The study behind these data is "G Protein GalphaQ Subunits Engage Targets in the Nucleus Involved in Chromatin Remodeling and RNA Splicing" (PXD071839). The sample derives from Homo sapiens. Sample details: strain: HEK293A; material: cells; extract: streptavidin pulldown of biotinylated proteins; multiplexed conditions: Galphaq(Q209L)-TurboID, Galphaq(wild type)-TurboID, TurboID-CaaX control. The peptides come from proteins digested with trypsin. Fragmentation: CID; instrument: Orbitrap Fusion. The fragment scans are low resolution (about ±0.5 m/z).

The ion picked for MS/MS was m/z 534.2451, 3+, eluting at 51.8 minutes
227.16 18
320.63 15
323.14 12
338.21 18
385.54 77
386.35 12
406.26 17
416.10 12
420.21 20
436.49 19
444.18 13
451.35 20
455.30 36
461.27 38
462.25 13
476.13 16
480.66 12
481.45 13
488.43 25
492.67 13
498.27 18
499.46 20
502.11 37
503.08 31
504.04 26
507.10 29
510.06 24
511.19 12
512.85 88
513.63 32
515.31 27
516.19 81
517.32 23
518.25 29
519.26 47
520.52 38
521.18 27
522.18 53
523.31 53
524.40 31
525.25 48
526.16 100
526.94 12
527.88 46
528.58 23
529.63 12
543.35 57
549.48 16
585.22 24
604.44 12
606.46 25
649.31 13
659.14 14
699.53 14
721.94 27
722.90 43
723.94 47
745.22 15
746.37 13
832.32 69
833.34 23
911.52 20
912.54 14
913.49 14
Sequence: (tmtpro)-THPESC(cam)SYC(cam)R - confident, 99%
Elemental formula: C59[13C]7H102N18[15N]2O22S2; Error: +2.5 ppm; Share of listed intensity explained: 20%; Cleavages seen: 7 of 9; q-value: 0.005; Protein match: Protein hinderin (KIAA1328, Q86T90)
Peak annotations:
| m/z | ion |
|---|---|
| 385.54 | b(4)++ |
| 406.26 | b(1) |
| 481.45 | y(7)++ |
| 498.27 | y(3) |
| 515.31 | a(2) |
| 528.58 | parent-H2O+++ |
| 543.35 | b(2) |
| 585.22 | y(4) |
| 745.22 | y(5) |
| 832.32 | y(6) |
| 833.34 | y(6) M+1 |